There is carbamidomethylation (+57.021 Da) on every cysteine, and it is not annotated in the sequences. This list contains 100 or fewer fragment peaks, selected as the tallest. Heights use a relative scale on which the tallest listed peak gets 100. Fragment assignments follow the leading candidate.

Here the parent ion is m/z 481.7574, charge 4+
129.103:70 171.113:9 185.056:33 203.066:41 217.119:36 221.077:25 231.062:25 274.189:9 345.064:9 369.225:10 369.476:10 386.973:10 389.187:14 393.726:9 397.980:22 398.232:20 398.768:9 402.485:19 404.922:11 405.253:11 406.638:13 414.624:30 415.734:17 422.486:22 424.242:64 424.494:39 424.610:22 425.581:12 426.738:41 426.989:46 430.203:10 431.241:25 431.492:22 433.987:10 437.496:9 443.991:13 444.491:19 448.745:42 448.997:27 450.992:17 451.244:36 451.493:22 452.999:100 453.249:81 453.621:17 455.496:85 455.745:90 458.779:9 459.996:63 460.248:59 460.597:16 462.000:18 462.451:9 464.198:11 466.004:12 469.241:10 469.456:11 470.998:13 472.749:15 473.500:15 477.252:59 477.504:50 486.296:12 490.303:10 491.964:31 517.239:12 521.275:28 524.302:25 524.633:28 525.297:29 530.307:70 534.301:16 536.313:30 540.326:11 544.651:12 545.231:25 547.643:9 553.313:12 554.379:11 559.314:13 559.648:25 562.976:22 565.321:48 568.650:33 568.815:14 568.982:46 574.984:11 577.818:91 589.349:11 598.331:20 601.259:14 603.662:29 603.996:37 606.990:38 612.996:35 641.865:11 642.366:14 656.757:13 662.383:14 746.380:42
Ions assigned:
203.066 a2+
221.077 y2+
231.062 b2+
424.242 y15++++
424.494 y15++++ M+1
430.203 int(N[Deamidated]GRT)
452.999 y16++++
453.249 y16++++ M+1
460.597 y12+++
464.198 y4+
477.252 precursor-H2O++++
477.504 precursor-NH3++++
517.239 a5+
521.275 y9++
530.307 b14+++
545.231 b5+
565.321 y15+++
568.650 b15+++
568.815 y10-H2O++
568.982 b15+++ M+1
577.818 y10++
598.331 b11++
601.259 y5+
603.662 y16+++
603.996 y16+++ M+1
606.990 b16+++
641.865 y11++
642.366 y11++ M+1
662.383 b12++
Peptide call: DN[Deamidated]GRTPKLGRVKHKDDS
Certainty: 0.95
Theoretical neutral mass: 1922.9922 Da
Precursor mass error: +4.3 ppm
Explained intensity: 40%
Backbone bonds with an ion: 12 of 16
Order not shown by the fragments: G3-T5, G9-V11

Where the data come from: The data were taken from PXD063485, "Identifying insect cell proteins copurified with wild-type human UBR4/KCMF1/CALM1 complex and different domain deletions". The sample originates from Trichoplusia ni. Sample conditions: strain: High Five cells; material: purified recombinant human UBR4/KCMF1/CALM1 complex with copurified insect proteins; extract: HisTrap affinity and size-exclusion purification. Proteins were proteolysed with Asp-N. Acquisition: HCD on Orbitrap Exploris 480.